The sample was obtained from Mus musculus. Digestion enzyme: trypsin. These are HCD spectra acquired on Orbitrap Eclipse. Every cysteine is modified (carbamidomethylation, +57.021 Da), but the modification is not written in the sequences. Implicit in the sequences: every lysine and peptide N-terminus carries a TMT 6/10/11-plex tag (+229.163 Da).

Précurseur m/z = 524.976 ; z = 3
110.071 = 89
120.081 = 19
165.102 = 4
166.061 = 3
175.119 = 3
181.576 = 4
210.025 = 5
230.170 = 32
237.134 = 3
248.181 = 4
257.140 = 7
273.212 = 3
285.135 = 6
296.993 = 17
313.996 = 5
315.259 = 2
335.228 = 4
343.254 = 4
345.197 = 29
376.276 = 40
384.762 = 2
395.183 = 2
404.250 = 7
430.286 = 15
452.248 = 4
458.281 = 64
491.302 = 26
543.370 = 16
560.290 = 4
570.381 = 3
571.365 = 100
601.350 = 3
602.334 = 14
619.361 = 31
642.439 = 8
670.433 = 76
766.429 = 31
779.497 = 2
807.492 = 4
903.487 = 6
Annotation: 376.28 y1 | 491.30 y2 | 619.36 y3 | 766.43 y4 | 903.49 y5 | 452.25 y5^2 | 345.20 b1 | 458.28 b2 | 571.37 b3 | 670.43 b4 | 807.49 b5 | 404.25 b5^2 | 601.35 y3-H2O | 602.33 y3-NH3 | 430.29 a2 | 543.37 a3 | 642.44 a4 | 779.50 a5 | 237.13 int(VH) | 257.14 int(HF-CO) | 285.14 int(HF) | 110.07 H immonium | 120.08 F immonium | 230.17 intact tag
Best hit: DLIVHFQDK
Reliability: 99%
Modifications: only the fixed ones; Monoisotopic mass: 1571.9077 Da; Explained intensity: 90%; Bond coverage: 8 of 8; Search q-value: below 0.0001; Species: Mus musculus; Residues whose order the peaks leave open: none